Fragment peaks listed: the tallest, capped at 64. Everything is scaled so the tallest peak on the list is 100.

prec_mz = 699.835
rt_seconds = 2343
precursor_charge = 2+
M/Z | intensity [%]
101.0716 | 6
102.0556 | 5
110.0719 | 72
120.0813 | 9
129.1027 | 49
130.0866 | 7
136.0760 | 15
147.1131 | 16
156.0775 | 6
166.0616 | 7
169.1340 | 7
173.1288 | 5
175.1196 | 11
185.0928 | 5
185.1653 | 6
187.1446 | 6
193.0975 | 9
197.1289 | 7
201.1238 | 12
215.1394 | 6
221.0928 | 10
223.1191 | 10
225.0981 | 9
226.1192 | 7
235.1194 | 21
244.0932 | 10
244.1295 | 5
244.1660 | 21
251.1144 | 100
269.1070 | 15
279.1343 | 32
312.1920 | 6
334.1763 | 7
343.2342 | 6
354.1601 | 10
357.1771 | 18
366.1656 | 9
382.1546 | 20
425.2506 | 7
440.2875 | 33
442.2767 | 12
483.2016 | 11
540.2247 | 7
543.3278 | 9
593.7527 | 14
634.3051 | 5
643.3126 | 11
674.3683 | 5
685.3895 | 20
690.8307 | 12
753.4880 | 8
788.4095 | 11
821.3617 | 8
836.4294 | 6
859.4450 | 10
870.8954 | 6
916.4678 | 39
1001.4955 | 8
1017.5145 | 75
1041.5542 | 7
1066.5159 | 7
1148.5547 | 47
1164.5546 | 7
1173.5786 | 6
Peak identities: {"imm H": 110.07, "y1": 175.12, "a2": 223.12, "b2": 251.11, "internal-HM": 269.11, "internal-TPL": 312.19, "a3": 354.16, "b3": 382.15, "y4-NH3": 425.25, "y4": 442.28, "b4": 483.20, "b5": 540.22, "y5": 543.33, "y12-H2O^2+": 634.31, "y12^2+": 643.31, "y6": 674.37, "prec-H2O^2+": 690.83, "y7": 788.41, "y8": 859.45, "y9": 916.47, "y10": 1017.51, "y11": 1148.55}
Peptide call: (ac)-AHMTGANMTPLGR
Probability correct: 0.99
Modifications: acetylation on the N-terminus | Formula: C57H95N19O18S2 | Theoretical neutral mass: 1397.6544 Da | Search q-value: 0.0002 | Source protein: Branchpoint-bridging protein (LOC116298489, A0A6P8IBH1) | Protein positions: 2-14 | Neutral mass: 1397.655 Da | Order not shown by the fragments: P10-G12

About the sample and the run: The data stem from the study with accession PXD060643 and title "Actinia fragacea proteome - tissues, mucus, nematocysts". The sample is from Actinia fragacea. Sample details: extract: SDT buffer protein extract, trypsin digest. Digestion of the proteins employed trypsin. Acquisition: HCD on Q Exactive HF.